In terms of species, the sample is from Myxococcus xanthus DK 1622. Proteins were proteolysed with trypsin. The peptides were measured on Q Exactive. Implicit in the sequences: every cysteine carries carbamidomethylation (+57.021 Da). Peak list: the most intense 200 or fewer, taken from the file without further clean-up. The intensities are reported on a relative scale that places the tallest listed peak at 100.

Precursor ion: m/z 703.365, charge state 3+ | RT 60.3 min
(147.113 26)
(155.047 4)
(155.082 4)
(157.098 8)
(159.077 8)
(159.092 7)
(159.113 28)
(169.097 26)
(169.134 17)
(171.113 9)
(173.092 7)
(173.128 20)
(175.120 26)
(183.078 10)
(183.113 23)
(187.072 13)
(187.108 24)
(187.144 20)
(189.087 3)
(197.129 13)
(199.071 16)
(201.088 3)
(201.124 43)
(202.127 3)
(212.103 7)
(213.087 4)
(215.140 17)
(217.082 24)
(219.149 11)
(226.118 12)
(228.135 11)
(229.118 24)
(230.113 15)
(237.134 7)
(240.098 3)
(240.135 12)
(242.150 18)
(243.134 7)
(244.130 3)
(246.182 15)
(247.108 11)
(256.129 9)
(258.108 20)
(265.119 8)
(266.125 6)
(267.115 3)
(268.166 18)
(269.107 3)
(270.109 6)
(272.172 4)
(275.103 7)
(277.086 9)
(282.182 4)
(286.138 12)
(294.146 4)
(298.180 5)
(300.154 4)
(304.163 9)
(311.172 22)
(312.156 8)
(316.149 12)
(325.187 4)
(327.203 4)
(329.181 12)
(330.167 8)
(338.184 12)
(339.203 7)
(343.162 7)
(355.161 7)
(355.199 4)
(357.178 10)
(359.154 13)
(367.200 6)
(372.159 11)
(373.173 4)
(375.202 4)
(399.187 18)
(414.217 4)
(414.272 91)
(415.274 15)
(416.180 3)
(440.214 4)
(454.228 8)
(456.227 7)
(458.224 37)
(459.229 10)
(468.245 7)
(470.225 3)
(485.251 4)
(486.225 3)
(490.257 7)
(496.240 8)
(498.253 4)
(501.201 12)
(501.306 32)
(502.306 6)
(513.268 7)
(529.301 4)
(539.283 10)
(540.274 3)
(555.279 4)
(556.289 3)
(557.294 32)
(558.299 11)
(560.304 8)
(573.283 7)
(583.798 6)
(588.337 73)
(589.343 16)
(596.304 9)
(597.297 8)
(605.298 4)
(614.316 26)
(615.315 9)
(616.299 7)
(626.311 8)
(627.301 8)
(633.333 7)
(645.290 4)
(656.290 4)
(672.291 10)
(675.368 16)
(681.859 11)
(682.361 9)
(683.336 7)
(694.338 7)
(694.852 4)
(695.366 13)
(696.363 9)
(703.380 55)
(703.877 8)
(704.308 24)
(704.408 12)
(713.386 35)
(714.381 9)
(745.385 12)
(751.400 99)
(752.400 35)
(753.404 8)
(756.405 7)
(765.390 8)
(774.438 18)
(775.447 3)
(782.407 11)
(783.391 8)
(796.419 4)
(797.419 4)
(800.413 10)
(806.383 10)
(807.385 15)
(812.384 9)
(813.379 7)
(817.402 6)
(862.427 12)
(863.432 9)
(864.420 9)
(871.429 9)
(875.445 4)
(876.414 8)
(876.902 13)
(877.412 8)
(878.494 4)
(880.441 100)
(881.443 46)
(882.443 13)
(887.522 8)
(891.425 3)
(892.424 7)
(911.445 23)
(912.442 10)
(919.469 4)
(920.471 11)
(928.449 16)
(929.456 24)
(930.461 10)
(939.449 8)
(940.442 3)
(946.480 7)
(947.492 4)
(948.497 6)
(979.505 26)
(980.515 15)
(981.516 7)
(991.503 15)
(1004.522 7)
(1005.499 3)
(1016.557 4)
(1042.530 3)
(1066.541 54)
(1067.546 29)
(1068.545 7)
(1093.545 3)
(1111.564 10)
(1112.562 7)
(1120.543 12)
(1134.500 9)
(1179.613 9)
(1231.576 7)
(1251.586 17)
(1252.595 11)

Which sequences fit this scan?
VTQEVGVSEISVEYSSPAVK
Match probability: 99%

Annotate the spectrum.
147.113	y1
157.098	int(VG)
159.113	y3++
169.097	int(PA)
171.113	int(AV)
173.128	a2
183.113	b2-H2O
187.108	int(VS)
189.087	int(SE-CO)
199.071	int(SE-H2O)
201.124	b2
202.127	b2 isotope
212.103	int(TQ-H2O)
215.140	int(EI-CO)
217.082	int(SE)
226.118	int(GVS-H2O)
229.118	int(EV)
230.113	int(TQ)
240.098	int(QE-H2O)
242.150	y5-H2O++
243.134	int(EI)
244.130	int(GVS)
246.182	y2
256.129	int(SPA)
258.108	int(QE)
268.166	int(PAV)
286.138	int(EVG)
311.172	b3-H2O
312.156	b3-NH3
316.149	int(VSE)
329.181	b3
330.167	int(SEI)
343.162	int(SSPA)
355.199	int(SPAV)
357.178	int(QEV)
359.154	int(TQE)
367.200	y7-H2O++
373.173	int(GVSE)
414.272	y4
415.274	y4 isotope
440.214	b4-H2O
458.224	b4
459.229	b4 isotope
490.257	y9++
501.306	y5
502.306	y5 isotope
529.301	a5
539.283	b5-H2O
540.274	b5-NH3
557.294	b5
558.299	b5 isotope
588.337	y6
589.343	y6 isotope
596.304	b6-H2O
614.316	b6
615.315	b6 isotope
695.366	b7-H2O
696.363	b7-H2O isotope
713.386	b7
751.400	y7
752.400	y7 isotope
753.404	y7 2nd isotope
782.407	b8-H2O
783.391	b8-NH3
800.413	b8
862.427	y8-H2O
863.432	y8-H2O isotope
880.441	y8
881.443	y8 isotope
882.443	y8 2nd isotope
911.445	b9-H2O
912.442	b9-H2O isotope
929.456	b9
930.461	b9 isotope
979.505	y9
980.515	y9 isotope
981.516	y9 2nd isotope
1042.530	b10
1066.541	y10
1067.546	y10 isotope
1068.545	y10 2nd isotope
1111.564	b11-H2O
1112.562	b11-H2O isotope
1179.613	y11

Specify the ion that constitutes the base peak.
m/z 880.441 corresponds to y8, i.e. the last 8 residues (EYSSPAVK), charge 1+.